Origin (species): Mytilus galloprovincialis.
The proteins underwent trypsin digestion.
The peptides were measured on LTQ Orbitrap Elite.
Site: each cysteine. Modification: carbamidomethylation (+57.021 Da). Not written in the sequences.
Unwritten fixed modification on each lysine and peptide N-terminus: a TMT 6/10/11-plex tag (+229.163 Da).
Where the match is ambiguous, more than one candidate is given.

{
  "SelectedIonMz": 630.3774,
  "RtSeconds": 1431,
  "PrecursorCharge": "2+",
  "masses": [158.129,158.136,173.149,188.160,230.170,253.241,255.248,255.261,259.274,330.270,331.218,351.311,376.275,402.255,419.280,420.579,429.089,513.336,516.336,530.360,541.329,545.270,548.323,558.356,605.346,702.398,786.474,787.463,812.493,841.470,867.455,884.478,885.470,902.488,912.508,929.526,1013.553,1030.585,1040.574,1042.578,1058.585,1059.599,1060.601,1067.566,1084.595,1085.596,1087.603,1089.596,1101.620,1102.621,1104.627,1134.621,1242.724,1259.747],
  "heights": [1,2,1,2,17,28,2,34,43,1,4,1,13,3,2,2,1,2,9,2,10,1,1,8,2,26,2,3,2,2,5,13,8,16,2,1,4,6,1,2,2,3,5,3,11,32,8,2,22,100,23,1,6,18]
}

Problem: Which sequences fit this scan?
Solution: TARPGGDK
Chance of being right: 99%
Alternatives: none in contention

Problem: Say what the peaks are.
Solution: 376.275 = y1, 548.323 = y3, 605.346 = y4, 702.398 = y5, 331.218 = b1, 402.255 = b2, 558.356 = b3, 884.478 = b7, 841.470 = y6-NH3, 912.508 = y7-NH3, 541.329 = b3-NH3, 867.455 = b7-NH3, 530.360 = a3, 1259.747 = precursor, 230.170 = cleaved tag

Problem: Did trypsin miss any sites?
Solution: No site was missed.